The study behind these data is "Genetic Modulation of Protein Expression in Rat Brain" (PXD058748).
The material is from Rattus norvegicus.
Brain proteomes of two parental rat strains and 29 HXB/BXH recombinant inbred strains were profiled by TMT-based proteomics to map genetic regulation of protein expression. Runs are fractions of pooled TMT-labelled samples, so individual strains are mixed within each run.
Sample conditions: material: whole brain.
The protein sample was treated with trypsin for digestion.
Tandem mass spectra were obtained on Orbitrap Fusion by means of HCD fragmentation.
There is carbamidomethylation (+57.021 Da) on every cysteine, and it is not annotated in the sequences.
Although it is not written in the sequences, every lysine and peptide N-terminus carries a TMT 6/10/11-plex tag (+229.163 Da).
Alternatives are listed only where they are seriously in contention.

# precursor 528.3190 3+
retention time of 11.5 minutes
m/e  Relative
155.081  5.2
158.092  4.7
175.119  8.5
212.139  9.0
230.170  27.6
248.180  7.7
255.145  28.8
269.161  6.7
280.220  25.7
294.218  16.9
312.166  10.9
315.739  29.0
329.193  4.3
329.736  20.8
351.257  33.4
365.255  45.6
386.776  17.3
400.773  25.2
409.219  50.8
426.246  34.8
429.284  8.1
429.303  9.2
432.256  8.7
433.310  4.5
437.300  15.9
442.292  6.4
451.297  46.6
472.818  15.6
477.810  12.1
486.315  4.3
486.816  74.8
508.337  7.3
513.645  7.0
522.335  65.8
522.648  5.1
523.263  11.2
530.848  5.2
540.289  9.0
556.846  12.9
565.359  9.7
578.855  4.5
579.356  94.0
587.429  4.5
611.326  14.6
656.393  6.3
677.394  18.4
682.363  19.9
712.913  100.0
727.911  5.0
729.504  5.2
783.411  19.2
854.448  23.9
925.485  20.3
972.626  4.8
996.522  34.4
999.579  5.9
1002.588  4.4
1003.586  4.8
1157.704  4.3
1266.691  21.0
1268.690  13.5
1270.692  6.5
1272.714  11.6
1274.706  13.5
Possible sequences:
  KAAATAANPGPR (0.99)
Modified residues: only the fixed ones; Monoisotopic mass: 1581.9357 Da; Precursor mass error: -0.3 ppm; Share of listed intensity explained: 63%; Bond coverage: 11 of 11; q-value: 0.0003; Protein match: Centrosomal protein 170B (Cep170b, D4A1G8); Protein positions: 1207-1218; Species: Rattus norvegicus
Peaks accounted for: internal-PG at 155.08 | y1-NH3 at 158.09 | y1 at 175.12 | tag ion at 230.17 | y2-NH3 at 255.15 | b1²⁺ at 294.22 | y3-NH3 at 312.17 | y3 at 329.19 | b2²⁺ at 329.74 | b3²⁺ at 365.26 | b4²⁺ at 400.77 | y4-NH3 at 409.22 | y4 at 426.25 | b5-H2O²⁺ at 442.29 | b5²⁺ at 451.30 | b6-H2O²⁺ at 477.81 | b6²⁺ at 486.82 | b7²⁺ at 522.34 | precursor-NH3³⁺ at 522.65 | y5-NH3 at 523.26 | y5 at 540.29 | b8²⁺ at 579.36 | b1 at 587.43 | y6 at 611.33 | b10²⁺ at 656.39 | y7 at 682.36 | b3 at 729.50 | y8 at 783.41 | y9 at 854.45 | y10 at 925.49 | b6 at 972.63 | y11 at 996.52 | b8 at 1157.70